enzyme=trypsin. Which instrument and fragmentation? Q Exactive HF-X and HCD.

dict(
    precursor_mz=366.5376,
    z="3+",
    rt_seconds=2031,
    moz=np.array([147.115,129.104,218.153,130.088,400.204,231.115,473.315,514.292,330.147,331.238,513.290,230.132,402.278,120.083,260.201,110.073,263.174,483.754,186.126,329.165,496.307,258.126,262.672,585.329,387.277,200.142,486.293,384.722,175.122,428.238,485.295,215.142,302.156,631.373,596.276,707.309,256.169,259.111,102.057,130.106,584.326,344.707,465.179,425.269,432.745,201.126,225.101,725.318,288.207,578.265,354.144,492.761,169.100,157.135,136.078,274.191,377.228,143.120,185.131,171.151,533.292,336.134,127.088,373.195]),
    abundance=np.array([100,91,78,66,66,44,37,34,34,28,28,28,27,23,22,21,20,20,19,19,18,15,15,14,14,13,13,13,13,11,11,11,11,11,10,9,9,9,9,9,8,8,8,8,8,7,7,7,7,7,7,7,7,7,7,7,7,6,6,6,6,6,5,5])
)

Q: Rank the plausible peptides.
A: LESHELEIK - 0.99

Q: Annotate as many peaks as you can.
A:
- 102.06: immonium E
- 110.07: immonium H
- 129.10: y1-H2O
- 130.09: y1-NH3
- 130.11: y1-H2O isotope
- 147.12: y1
- 215.14: a2
- 260.20: y2
- 336.13: internal ESH-H2O
- 354.14: internal ESH
- 384.72: y6++
- 428.24: y7++
- 483.75: y8-H2O++
- 492.76: y8++
- 578.27: b5-H2O
- 596.28: b5
- 631.37: y5

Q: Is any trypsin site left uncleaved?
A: No.

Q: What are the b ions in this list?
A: b5.

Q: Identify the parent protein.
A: Phosphoglucomutase (CNY62_01030, A0A1D2L4F6, Brochothrix thermosphacta), residues 180 to 188 (other genes whose proteins hold it: 1).

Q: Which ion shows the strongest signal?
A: m/z 147.115 is labelled y1, which refers to the last residue (K), charge 1+.